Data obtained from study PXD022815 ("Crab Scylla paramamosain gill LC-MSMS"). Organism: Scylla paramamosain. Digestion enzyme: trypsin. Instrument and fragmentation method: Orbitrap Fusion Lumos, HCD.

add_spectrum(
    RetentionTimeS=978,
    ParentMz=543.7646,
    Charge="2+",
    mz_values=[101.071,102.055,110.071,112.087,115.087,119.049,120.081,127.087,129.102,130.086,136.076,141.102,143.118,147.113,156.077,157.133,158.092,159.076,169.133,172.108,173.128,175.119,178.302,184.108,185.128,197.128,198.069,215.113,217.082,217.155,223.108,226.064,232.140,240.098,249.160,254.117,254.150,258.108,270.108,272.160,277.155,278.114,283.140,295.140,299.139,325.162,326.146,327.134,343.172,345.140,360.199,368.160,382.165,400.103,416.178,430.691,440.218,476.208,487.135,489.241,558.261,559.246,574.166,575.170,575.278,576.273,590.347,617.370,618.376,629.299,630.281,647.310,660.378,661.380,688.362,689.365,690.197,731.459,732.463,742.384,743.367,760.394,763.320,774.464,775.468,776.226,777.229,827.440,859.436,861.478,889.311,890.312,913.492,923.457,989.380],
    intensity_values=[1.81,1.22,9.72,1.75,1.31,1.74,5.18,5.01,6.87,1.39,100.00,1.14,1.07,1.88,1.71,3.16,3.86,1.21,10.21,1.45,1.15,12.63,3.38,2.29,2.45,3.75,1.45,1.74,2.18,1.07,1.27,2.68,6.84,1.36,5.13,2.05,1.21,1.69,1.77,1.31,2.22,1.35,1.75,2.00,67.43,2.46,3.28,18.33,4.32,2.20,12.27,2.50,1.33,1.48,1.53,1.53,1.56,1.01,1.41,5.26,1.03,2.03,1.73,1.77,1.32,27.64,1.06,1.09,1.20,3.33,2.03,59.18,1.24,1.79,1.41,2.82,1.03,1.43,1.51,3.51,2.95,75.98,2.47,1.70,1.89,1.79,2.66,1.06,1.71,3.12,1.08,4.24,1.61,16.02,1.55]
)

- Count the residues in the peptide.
  A total of 9 residues.

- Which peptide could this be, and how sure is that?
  {"YYLASEQGR": "near certain"}

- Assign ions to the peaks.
  101.071 -> imm Q, 102.055 -> imm E, 112.087 -> imm R-NH3, 136.076 -> imm Y, 157.133 -> LA-CO internal, 158.092 -> y1-NH3, 159.076 -> AS internal, 175.119 -> y1, 185.128 -> LA internal, 215.113 -> y2-NH3, 217.082 -> SE internal, 232.140 -> y2, 240.098 -> EQ-H2O internal, 249.160 -> YL-CO internal, 254.150 -> LAS-H2O internal, 258.108 -> EQ internal, 272.160 -> LAS internal, 277.155 -> YL internal, 299.139 -> a2, 327.134 -> b2, 343.172 -> y3-NH3, 345.140 -> SEQ internal, 360.199 -> y3, 416.178 -> ASEQ internal, 440.218 -> b3, 489.241 -> y4, 558.261 -> y5-H2O, 559.246 -> y5-NH3, 576.273 -> y5, 629.299 -> y6-H2O, 630.281 -> y6-NH3, 647.310 -> y6, 742.384 -> y7-H2O, 743.367 -> y7-NH3, 760.394 -> y7, 923.457 -> y8

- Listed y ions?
  y1, y2, y3, y4, y5, y6, y7 and y8.

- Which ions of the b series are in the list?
  b2 and b3.

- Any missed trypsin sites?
  No missed sites.

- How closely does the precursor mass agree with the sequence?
  m/z calculated: 543.7644. Resulting error: +0.4 ppm.